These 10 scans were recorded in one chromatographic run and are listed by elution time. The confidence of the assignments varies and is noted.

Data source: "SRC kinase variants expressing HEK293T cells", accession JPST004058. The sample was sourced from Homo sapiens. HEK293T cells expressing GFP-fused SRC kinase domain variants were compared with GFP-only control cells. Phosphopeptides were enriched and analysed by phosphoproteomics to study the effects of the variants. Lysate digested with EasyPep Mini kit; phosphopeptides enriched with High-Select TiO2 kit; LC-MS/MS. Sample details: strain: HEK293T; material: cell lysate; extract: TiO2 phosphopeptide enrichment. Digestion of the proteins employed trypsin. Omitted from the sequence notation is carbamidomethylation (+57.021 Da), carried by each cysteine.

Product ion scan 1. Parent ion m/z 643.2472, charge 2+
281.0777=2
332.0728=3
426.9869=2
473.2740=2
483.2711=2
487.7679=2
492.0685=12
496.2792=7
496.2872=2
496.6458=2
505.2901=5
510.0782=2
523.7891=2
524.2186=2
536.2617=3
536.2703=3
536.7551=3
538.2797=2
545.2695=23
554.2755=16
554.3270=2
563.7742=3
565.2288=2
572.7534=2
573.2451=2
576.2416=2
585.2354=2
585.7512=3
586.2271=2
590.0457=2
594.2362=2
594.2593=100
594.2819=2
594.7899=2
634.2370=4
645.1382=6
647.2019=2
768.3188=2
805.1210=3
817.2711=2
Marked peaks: 647.20: b4; 817.27: b6-H3PO4; 594.26: p-H3PO4(2+); 634.24: p-H2O(2+)
Matches:
1. S[Phospho]RS[Phospho]RST[Phospho]PVR (0.20)
2. S[Phospho]RS[Phospho]RS[Phospho]TPVR (0.15)
3. S[Phospho]RSRS[Phospho]T[Phospho]PVR (0.10)
Too few site-determining ions to place the modification firmly.

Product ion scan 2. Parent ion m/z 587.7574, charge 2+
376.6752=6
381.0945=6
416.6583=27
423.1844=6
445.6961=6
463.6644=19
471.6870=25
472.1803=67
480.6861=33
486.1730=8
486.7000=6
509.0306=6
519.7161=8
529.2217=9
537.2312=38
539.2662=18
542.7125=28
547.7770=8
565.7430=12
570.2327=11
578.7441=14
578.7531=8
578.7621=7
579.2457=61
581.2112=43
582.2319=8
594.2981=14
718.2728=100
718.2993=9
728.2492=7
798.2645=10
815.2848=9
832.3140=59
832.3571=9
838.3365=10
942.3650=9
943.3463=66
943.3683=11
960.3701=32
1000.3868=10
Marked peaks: 581.21: y3 +YY[Phospho]R; 718.27: y4 +H; 832.31: y5 +N; 416.66: y5(2+); 960.37: y6 +Q; 480.69: y6(2+); 537.23: y7(2+) +L; 594.30: b5; 1000.39: b7 +YY[Phospho]; 815.28: y5-NH3; 943.35: y6-NH3; 472.18: y6-NH3(2+); 578.75: p-H2O(2+); 579.25: p-NH3(2+)
Matches:
1. TLQNHYY[Phospho]R (0.50)
2. TLQNHY[Phospho]YR (0.50)
Too few site-determining ions to place the modification firmly.
Protein: Poly(A)-specific ribonuclease PARN (PARN, O95453); Residues: 547-554; Protein's organism: Homo sapiens

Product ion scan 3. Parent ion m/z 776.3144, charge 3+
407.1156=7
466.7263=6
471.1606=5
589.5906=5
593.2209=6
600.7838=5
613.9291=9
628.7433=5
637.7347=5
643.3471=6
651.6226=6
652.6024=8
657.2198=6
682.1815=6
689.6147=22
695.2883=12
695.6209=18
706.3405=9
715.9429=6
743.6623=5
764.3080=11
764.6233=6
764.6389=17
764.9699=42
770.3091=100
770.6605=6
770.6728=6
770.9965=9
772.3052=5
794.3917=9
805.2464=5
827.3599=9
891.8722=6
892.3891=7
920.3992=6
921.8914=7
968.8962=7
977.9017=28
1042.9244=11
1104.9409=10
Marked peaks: 827.36: y13(2+); 891.87: y14(2+) +E; 920.40: y15(2+) +G; 977.90: y16(2+) +N[Deamidated]; 695.29: y17(3+) +E; 968.90: y16-H2O(2+); 743.66: p-H3PO4(3+); 770.31: p-H2O(3+); 695.62: y17(3+) isotope
Matches:
1. ENEN[Deamidated]GEY[Phospho]TEHLHSASCQIK (0.55)

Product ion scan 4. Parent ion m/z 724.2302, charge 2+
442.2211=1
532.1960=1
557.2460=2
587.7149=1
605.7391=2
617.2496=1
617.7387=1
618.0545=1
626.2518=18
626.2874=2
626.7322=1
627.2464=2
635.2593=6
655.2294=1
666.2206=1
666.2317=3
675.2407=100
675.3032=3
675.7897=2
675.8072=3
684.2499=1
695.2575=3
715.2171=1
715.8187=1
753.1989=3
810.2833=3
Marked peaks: 532.20: y3 +NY[Phospho]R; 695.26: y4 +Y; 810.28: y5 +D; 753.20: b5; 655.23: b5-H3PO4; 675.24: p-H3PO4(2+); 715.22: p-H2O(2+)
Matches:
1. S[Phospho]RS[Phospho]FDYNY[Phospho]R (0.15)
2. S[Phospho]RS[Phospho]FDY[Phospho]NYR (0.15)
Too few site-determining ions to place the modification firmly.

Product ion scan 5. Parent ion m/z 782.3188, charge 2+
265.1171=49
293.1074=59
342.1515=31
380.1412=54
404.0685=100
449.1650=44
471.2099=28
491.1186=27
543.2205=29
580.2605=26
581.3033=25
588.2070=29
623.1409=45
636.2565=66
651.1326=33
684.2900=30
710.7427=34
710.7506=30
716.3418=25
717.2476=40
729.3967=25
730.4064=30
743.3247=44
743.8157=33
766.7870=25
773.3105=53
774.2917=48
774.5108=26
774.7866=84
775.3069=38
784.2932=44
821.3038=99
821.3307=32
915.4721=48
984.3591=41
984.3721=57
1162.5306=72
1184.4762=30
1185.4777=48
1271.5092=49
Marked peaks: 821.30: y6; 984.37: y7 +Y; 1184.48: y9 +SL; 1271.51: y10 +S; 636.26: y10(2+); 293.11: b2 +YE; 380.14: b3 +S; 580.26: b5 +SL; 743.32: b6 +Y; 588.21: y4-H2O; 717.25: y5-NH3; 449.17: b4-H2O; 265.12: a2; 773.31: p-H2O(2+)
Matches:
1. YESSLYSQEY[Phospho]SK (0.60)

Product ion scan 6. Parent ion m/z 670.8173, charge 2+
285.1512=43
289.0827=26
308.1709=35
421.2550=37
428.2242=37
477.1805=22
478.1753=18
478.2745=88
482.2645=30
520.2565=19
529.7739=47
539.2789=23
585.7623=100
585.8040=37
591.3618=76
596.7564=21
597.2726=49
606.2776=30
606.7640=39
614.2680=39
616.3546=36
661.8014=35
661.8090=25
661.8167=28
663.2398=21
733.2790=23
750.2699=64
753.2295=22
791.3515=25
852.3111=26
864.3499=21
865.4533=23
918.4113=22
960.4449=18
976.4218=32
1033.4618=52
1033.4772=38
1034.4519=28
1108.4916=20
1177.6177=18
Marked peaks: 477.18: y3 +Y[Phospho]SK; 663.24: y5 +GE; 750.27: y6 +S; 976.42: y8 +LL; 1033.46: y9 +G; 585.76: y10(2+) +H; 614.27: y11(2+) +G; 308.17: b3 +LGH; 478.27: b5 +GL; 591.36: b6 +L; 661.81: p-H2O(2+); 421.26: internal-HGLL
Matches:
1. LGHGLLSGEY[Phospho]SK (0.99)
Share of listed intensity explained: 42%; Protein: Ubiquitin carboxyl-terminal hydrolase 5 (USP5, P45974); Residues: 380-391; Protein's organism: Homo sapiens

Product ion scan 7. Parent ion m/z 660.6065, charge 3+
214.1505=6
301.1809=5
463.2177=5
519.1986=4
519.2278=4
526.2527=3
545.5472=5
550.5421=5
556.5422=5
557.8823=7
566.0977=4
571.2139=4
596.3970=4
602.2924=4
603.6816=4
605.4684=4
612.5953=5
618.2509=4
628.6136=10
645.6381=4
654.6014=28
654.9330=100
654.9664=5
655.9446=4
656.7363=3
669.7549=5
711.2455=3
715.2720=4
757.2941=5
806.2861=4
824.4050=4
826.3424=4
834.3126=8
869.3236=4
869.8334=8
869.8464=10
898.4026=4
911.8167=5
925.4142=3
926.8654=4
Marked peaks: 519.20: y7(2+); 834.31: y11(2+); 556.54: y11(3+); 869.83: y12(2+) +A; 925.41: b7-H2O; 654.60: p-H2O(3+); 654.93: p-NH3(3+)
Matches:
1. QLAHIY[Phospho]HY[Phospho]Y[Phospho]IHGPK (0.50)

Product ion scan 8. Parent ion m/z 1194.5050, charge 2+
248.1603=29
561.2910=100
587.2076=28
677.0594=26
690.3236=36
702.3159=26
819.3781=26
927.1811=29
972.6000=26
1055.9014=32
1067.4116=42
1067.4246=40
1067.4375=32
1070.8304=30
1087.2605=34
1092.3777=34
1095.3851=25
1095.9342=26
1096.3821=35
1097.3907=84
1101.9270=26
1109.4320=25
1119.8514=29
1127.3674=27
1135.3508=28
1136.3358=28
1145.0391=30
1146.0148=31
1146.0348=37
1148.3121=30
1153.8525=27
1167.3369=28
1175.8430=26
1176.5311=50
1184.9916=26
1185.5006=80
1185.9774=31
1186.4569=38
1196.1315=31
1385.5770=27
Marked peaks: 248.16: y2 +TK; 561.29: y5 +PSE; 690.32: y6 +E; 819.38: y7 +E; 1385.58: y12; 702.32: b6; 1184.99: p-H2O(2+); 1185.50: p-NH3(2+)
Matches:
1. VEMDNLDNAQTS[Phospho]GIEEPSETK via the M+1 peak (0.75)
2. VEMDNLDNAQT[Phospho]SGIEEPSETK via the M+1 peak (0.15)
Too few site-determining ions to place the modification firmly.
Protein: Remodeling and spacing factor 1 (RSF1, Q96T23); Residues: 678-698; Protein's organism: Homo sapiens

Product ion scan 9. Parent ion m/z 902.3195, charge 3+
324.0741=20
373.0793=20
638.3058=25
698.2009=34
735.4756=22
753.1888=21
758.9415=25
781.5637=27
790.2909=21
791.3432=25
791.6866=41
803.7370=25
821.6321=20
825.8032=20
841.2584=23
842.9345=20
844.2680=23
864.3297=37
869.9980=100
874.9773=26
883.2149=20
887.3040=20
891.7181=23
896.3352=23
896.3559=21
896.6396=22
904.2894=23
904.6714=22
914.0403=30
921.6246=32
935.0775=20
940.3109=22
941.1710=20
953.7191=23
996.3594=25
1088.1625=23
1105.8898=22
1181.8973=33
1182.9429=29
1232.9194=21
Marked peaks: 1181.90: y17(2+); 825.80: y13-H3PO4(2+); 698.20: b5-NH3; 896.64: p-NH3(3+)
Matches:
1. ENVEY[Phospho]IEREES[Phospho]DGEY[Phospho]DEFGR (0.45)

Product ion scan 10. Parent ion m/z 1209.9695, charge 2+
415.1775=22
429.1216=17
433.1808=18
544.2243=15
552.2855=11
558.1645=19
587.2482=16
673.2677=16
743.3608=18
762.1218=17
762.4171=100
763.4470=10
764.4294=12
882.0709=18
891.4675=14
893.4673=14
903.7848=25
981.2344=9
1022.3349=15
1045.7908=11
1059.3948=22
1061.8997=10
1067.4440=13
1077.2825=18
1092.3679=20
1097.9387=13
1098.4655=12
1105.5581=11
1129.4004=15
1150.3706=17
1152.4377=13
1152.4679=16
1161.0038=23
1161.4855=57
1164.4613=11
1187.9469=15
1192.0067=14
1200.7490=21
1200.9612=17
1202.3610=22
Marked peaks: 552.29: y4; 762.42: y6 +PI; 891.47: y7 +E; 1105.56: y9 +DV; 415.18: b4; 544.22: b5 +E; 673.27: b6 +E; 1161.00: p-H3PO4(2+); 1200.96: p-H2O(2+)
Matches:
1. VADEEEEDS[Phospho]DDDVEPITEFR (0.90)
Share of listed intensity explained: 30%; Protein: Methylosome subunit pICln (CLNS1A, P54105); Residues: 94-113; Protein's organism: Homo sapiens